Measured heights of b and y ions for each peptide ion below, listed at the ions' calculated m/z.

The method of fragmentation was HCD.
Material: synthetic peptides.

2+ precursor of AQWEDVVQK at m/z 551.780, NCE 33
(147.113, 30) y1
(200.103, 61) b2
(275.171, 28) y2
(374.240, 34) y3
(386.182, 3) b3
(473.308, 18) y4
(588.335, 29) y5
(717.378, 42) y6
(903.457, 100) y7

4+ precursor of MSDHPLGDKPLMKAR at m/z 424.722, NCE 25
(175.119, 3) y1
(219.080, 2) b2
(246.156, 2) y2
(358.218, 13) y6^2
(374.251, 3) y3
(409.241, 19) y11^3
(422.265, 10) y7^2
(454.927, 13) y12^3
(471.166, 2) b4
(479.779, 2) y8^2
(493.270, 7) y13^3
(505.292, 6) y4
(508.289, 9) y9^2
(522.280, 100) y14^3
(564.832, 7) y10^2
(613.358, 39) y11^2
(618.376, 2) y5
(681.887, 1) y12^2
(715.428, 8) y6

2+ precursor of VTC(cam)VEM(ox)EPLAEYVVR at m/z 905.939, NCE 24
(175.119, 10) y1
(201.123, 5) b2
(274.187, 10) y2
(361.154, 25) b3
(373.256, 12) y3
(460.222, 15) b4
(536.319, 14) y4
(589.265, 11) b5
(665.362, 13) y5
(676.332, 4) y11^2
(725.866, 4) y12^2
(736.300, 8) b6
(736.399, 16) y6
(805.881, 43) y13^2
(849.483, 4) y7
(856.405, 11) y14^2
(865.343, 22) b7
(946.536, 100) y8
(1075.480, 3) b9
(1075.578, 28) y9
(1146.517, 4) b10
(1222.614, 33) y10
(1351.656, 65) y11
(1450.725, 19) y12
(1610.755, 6) y13

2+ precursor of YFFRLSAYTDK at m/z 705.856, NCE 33
(147.113, 97) y1
(262.140, 100) y2
(311.139, 22) b2
(363.187, 69) y3
(364.200, 4) b5^2
(407.716, 2) b6^2
(443.235, 5) b7^2
(458.207, 2) b3
(524.766, 2) b8^2
(526.251, 20) y4
(550.790, 9) y9^2
(575.290, 4) b9^2
(597.288, 17) y5
(614.309, 21) b4
(624.325, 16) y10^2
(684.320, 13) y6
(727.393, 6) b5
(797.404, 12) y7
(814.425, 18) b6
(885.462, 70) b7
(953.505, 4) y8
(1048.525, 64) b8
(1100.573, 18) y9
(1149.573, 23) b9
(1247.642, 9) y10
(1264.600, 68) b10

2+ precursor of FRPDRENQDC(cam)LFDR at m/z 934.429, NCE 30
(175.119, 100) y1
(304.177, 8) b2
(516.257, 40) b4
(579.768, 6) b9^2
(672.358, 6) b5
(710.329, 32) y5
(782.844, 4) y12^2
(847.373, 36) b13^2
(1043.502, 2) b8
(1067.458, 2) y8
(1158.529, 15) b9
(1196.500, 4) y9
(1352.601, 8) y10
(1693.739, 21) b13

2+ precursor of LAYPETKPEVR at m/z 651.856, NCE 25
(175.119, 2) y1
(185.128, 9) b2
(274.187, 14) y2
(348.192, 8) b3
(478.264, 100) y8^2
(500.283, 9) y4
(559.796, 55) y9^2
(595.314, 8) y10^2
(628.378, 3) y5
(675.335, 1) b6
(729.425, 6) y6
(803.430, 1) b7
(858.468, 3) y7
(955.521, 34) y8
(1029.525, 5) b9
(1118.584, 3) y9